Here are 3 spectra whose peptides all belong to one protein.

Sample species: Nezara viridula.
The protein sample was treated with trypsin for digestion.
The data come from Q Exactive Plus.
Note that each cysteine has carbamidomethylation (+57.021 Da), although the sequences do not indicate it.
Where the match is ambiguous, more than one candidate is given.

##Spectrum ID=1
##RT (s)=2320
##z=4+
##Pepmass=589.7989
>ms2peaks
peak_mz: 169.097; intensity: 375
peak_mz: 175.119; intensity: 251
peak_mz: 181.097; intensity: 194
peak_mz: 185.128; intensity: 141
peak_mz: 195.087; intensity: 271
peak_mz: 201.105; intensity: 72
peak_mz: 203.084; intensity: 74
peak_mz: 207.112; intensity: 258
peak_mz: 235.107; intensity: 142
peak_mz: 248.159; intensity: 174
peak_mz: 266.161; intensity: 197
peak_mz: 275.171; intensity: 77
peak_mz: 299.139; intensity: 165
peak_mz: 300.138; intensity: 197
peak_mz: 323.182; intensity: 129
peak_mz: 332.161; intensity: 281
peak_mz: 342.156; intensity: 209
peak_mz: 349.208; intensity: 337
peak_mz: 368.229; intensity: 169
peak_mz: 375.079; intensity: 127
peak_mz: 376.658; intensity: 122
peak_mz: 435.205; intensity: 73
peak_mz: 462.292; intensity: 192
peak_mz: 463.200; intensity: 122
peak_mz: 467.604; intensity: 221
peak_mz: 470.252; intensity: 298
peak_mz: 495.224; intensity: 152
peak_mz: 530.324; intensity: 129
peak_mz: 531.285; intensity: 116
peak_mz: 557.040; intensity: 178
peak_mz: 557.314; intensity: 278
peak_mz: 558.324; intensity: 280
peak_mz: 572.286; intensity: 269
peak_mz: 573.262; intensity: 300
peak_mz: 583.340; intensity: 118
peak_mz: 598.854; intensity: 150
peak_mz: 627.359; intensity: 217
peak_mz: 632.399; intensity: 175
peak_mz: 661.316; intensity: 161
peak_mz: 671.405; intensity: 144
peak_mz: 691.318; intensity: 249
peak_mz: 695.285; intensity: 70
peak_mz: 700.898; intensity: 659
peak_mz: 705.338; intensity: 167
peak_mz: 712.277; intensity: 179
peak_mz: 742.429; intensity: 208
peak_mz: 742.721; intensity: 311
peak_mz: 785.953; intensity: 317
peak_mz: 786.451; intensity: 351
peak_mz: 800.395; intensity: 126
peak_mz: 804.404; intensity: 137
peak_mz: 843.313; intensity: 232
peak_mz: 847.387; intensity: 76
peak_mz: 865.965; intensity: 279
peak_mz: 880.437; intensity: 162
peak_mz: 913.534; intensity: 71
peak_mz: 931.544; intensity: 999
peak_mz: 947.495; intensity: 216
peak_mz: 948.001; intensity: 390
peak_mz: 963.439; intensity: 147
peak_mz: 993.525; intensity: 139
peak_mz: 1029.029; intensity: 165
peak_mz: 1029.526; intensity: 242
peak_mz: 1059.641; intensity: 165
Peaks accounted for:
m/z 248.16: y2 +TK
m/z 349.21: y3 +T
m/z 462.29: y4 +I
m/z 632.40: y6 +GL
m/z 931.54: y9 +PTT
m/z 1059.64: y10 +K
m/z 530.32: y10++
m/z 598.85: y11++ +H
m/z 627.36: y12++ +G
m/z 700.90: y13++ +F
m/z 467.60: y13+++
m/z 785.95: y15++ +GL
m/z 865.97: y16++ +C
m/z 947.50: y17++ +Y
m/z 1029.03: y18++ +Y
m/z 557.04: y20++++ +PA
m/z 300.14: b3 +MPA
m/z 463.20: b4 +Y
m/z 843.31: b7 +YCG
m/z 913.53: y9-H2O
m/z 201.11: a2
m/z 435.21: a4
m/z 323.18: GHK internal
m/z 332.16: PAY internal
m/z 342.16: FGH internal
m/z 470.25: FGHK internal
m/z 495.22: PAYY internal
m/z 712.28: PAYYCG internal
m/z 786.45: y15++ isotope
m/z 948.00: y17++ isotope
m/z 1029.53: y18++ isotope
Candidates:
#1 MPAYYCGLFGHKPTTGLITTK [99%]

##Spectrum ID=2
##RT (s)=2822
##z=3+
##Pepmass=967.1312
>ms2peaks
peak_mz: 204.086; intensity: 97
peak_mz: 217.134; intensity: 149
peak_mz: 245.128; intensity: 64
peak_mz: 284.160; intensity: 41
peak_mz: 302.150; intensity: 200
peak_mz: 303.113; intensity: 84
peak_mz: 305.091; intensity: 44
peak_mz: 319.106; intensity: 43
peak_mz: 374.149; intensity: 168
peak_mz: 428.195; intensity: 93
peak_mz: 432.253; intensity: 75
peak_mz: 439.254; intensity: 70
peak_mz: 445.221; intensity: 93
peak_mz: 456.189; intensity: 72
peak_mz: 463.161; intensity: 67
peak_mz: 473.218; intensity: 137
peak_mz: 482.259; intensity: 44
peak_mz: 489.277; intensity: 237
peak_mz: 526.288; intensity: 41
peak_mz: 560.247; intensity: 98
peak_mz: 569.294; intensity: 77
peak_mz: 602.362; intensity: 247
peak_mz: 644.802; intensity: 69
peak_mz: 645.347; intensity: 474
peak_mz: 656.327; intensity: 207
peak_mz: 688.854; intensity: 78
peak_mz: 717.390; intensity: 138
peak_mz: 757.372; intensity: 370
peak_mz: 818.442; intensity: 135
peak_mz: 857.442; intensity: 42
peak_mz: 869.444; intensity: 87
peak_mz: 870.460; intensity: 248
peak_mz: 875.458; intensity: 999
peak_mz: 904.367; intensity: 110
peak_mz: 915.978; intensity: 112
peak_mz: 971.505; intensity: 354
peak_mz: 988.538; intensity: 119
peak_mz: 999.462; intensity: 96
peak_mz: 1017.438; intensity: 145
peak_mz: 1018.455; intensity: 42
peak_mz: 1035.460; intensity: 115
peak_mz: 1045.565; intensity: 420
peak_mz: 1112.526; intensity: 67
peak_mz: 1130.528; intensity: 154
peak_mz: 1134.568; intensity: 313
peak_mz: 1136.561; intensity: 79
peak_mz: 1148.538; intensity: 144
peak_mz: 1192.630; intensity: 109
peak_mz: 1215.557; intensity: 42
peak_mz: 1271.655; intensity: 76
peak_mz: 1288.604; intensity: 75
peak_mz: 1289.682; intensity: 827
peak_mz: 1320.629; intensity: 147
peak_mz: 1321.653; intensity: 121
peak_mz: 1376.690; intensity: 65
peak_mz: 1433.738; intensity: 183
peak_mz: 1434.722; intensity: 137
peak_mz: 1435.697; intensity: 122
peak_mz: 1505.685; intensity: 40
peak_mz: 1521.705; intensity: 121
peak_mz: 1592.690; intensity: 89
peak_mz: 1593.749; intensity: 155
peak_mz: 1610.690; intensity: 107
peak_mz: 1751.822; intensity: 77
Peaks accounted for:
m/z 432.25: y4
m/z 489.28: y5 +G
m/z 602.36: y6 +I
m/z 717.39: y7 +D
m/z 818.44: y8 +T
m/z 875.46: y9 +G
m/z 988.54: y10 +I
m/z 1045.57: y11 +G
m/z 1192.63: y12 +F
m/z 1289.68: y13 +P
m/z 645.35: y13++
m/z 688.85: y14++ +S
m/z 1433.74: y15 +G
m/z 1593.75: y16 +C
m/z 1751.82: y18 +SA
m/z 1320.63: y28++
m/z 1035.46: b12
m/z 1148.54: b13 +I
m/z 1610.69: b18
m/z 857.44: y9-H2O
m/z 971.51: y10-NH3
m/z 1271.66: y13-H2O
m/z 904.37: b11-H2O
m/z 1017.44: b12-H2O
m/z 1130.53: b13-H2O
m/z 1288.60: b15-H2O
m/z 1592.69: b18-H2O
m/z 217.13: PF-CO internal
m/z 245.13: PF internal
m/z 302.15: PFG internal
m/z 305.09: CGS internal
m/z 319.11: SAC internal
Candidates:
#1 TTGGSTGGESSIISACGSPFGIGTDIGGSIR [99%]

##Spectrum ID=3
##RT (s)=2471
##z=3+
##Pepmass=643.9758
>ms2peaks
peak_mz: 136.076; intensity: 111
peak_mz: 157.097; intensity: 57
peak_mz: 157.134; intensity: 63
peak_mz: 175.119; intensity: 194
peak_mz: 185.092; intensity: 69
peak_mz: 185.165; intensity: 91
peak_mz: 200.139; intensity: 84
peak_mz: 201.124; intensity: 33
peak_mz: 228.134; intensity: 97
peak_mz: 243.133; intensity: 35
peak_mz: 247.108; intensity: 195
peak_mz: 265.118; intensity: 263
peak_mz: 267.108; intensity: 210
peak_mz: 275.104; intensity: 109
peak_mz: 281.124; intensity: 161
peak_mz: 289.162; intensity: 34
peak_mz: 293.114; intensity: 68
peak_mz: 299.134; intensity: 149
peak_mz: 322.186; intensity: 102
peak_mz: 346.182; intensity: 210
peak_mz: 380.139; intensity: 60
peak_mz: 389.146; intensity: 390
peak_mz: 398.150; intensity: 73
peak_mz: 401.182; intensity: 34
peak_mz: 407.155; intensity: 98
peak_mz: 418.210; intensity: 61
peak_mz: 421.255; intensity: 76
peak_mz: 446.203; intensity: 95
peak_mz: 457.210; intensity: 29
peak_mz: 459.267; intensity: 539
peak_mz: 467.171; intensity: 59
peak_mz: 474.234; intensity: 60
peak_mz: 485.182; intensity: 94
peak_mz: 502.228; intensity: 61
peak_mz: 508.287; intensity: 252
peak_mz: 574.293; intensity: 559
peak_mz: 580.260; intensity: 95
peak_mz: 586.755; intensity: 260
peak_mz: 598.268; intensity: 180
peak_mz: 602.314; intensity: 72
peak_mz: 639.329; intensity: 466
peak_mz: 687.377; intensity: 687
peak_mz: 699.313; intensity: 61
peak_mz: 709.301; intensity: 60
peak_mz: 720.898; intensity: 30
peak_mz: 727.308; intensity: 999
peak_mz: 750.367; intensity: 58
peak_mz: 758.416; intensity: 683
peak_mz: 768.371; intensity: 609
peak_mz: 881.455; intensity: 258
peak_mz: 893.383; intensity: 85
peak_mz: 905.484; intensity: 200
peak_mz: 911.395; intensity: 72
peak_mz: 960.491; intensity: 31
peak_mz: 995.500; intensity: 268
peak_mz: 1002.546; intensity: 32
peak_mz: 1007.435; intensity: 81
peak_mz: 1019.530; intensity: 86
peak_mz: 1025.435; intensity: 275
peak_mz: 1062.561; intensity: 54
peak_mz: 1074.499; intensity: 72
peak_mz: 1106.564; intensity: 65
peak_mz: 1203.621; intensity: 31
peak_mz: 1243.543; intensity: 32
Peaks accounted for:
m/z 175.12: y1 +R
m/z 289.16: y2 +N
m/z 346.18: y3 +G
m/z 459.27: y4 +L
m/z 574.29: y5 +D
m/z 687.38: y6 +L
m/z 758.42: y7 +A
m/z 905.48: y8 +F
m/z 1019.53: y9 +N
m/z 1106.56: y10 +S
m/z 1203.62: y11 +P
m/z 602.31: y11++
m/z 267.11: b2 +HE
m/z 398.15: b3 +M
m/z 485.18: b4 +S
m/z 598.27: b5 +L
m/z 727.31: b6 +E
m/z 911.40: b8 +PS
m/z 1025.44: b9 +N
m/z 586.76: b10++ +F
m/z 1243.54: b11 +A
m/z 380.14: b3-H2O
m/z 467.17: b4-H2O
m/z 580.26: b5-H2O
m/z 709.30: b6-H2O
m/z 893.38: b8-H2O
m/z 1007.44: b9-H2O
m/z 699.31: a6
m/z 157.10: PS-CO internal
m/z 185.09: PS internal
m/z 201.12: SL internal
m/z 243.13: LE internal
m/z 281.12: PSN-H2O internal
m/z 299.13: PSN internal
m/z 446.20: PSNF internal
Candidates:
#1 HEMSLEPSNFALDLGNR [99%]

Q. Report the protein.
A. Amidase domain-containing protein (NEZAVI_LOCUS15011, A0A9P0HTQ5).

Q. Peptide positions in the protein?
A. TTGGSTGGESSIISACGSPFGIGTDIGGSIR (218-248), MPAYYCGLFGHKPTTGLITTK (249-269), HEMSLEPSNFALDLGNR (377-393).

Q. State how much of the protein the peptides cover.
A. 13%, that is 69 of 539 residues.